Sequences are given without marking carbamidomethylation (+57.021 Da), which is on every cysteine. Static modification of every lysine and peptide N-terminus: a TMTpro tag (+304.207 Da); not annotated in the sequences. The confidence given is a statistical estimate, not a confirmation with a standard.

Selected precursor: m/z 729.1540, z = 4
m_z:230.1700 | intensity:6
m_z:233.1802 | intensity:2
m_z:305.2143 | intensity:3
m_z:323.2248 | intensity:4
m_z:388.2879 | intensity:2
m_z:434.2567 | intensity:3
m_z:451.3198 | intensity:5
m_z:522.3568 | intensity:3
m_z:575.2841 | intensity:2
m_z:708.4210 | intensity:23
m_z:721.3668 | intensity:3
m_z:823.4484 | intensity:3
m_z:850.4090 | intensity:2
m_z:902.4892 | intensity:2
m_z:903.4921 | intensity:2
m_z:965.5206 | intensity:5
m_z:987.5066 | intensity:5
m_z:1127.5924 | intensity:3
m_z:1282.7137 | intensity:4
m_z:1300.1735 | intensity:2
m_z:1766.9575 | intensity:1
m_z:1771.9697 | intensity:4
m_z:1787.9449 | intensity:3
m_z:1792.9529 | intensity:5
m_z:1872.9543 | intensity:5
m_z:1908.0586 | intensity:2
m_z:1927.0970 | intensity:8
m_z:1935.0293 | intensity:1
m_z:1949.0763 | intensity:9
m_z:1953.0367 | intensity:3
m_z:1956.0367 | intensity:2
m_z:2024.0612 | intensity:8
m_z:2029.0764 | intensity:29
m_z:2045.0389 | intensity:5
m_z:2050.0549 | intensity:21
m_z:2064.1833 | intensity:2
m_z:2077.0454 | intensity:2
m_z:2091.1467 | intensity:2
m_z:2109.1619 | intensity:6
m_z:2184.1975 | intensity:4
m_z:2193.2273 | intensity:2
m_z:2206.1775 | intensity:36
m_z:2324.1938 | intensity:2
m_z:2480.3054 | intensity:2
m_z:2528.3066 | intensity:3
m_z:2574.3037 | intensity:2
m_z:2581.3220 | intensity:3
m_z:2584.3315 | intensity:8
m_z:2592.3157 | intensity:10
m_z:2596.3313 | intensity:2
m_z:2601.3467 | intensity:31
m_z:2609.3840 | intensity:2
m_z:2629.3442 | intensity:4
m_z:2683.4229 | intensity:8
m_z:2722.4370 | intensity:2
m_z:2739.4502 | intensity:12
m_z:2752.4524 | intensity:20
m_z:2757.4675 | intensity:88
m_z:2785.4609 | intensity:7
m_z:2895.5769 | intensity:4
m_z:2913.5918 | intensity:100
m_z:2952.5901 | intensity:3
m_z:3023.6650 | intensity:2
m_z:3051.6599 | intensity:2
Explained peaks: y1 = 451.3198, y2 = 522.3568, y4 = 708.4210, y5 = 823.4484, y7 = 965.5206, y11 = 2064.1833, y12 = 2193.2273, b1 = 434.2567, b4 = 721.3668, b5 = 850.4090, b6 = 1282.7137, b9 = 1949.0763, b11 = 2091.1467, b12 = 2206.1775, prec = 2913.5918, tag ion = 305.2143
Top candidate: ESAEEKPKDAADGEAK and a sodium ion in place of a proton (+21.982 Da), position not fixed by the fragments
Estimated confidence: probable, 90%
From protein: Brain acid soluble protein 1 (Basp1, Q05175)
Protein's organism: Rattus norvegicus

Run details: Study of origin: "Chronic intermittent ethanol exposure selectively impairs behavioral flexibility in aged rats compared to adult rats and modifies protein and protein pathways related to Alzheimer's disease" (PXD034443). Sample source (organism): Rattus norvegicus. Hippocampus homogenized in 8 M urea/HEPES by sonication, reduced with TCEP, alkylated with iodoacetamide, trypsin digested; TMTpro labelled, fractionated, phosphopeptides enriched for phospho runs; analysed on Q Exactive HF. Sample conditions: material: hippocampus; time: young adult (8 weeks old at start); tmt mix: ethanol gavage and water gavage rats; fraction: 17. The sample was digested using trypsin. The mass spectrometer was Q Exactive HF.